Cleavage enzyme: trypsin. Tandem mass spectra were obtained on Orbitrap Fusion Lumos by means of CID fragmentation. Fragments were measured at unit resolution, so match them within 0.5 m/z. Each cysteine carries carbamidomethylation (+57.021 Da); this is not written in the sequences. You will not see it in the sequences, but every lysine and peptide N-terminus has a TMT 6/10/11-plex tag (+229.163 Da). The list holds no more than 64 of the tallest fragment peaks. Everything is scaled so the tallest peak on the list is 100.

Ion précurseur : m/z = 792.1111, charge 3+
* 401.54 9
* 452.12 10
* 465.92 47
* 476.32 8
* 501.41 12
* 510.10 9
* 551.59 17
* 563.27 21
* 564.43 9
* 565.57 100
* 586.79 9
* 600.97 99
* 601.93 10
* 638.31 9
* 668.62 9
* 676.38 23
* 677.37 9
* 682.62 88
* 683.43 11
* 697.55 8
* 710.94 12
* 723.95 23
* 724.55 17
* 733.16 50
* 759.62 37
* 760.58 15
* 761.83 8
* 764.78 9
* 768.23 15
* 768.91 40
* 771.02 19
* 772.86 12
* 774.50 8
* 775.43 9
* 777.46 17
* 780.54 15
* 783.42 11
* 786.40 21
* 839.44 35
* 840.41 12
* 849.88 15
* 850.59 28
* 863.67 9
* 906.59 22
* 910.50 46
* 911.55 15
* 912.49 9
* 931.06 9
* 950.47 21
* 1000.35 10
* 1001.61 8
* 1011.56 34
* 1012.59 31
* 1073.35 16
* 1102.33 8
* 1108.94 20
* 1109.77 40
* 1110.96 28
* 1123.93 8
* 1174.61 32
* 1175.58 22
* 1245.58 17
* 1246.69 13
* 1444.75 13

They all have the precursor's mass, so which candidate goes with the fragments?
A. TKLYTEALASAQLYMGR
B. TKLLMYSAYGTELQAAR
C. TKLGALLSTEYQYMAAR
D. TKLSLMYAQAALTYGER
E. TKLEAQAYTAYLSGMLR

Answer: E, TKLEAQAYTAYLSGMLR. Looking at matched b and y ions, we get 3 for A, 2 for B, 2 for C, 5 for D and 22 for E.

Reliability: near certain, 99%
What each peak is:
- b3++, 401.54
- b4++, 465.92
- y4+, 476.32
- b5++, 501.41
- y5+, 563.27
- y5+ isotope, 564.43
- b6++, 565.57
- b7++, 600.97
- y6+, 676.38
- y6+ isotope, 677.37
- b8++, 682.62
- b9-H2O++, 723.95
- b9++, 733.16
- b10-H2O++, 759.62
- b10++, 768.91
- precursor-H2O+++, 786.40
- y7+, 839.44
- y7+ isotope, 840.41
- b11++, 849.88
- b12++, 906.59
- y8+, 910.50
- y8+ isotope, 911.55
- b5+, 1001.61
- y9+, 1011.56
- y10+, 1174.61
- y10+ isotope, 1175.58
- y11+, 1245.58
- y11+ isotope, 1246.69
- y13+, 1444.75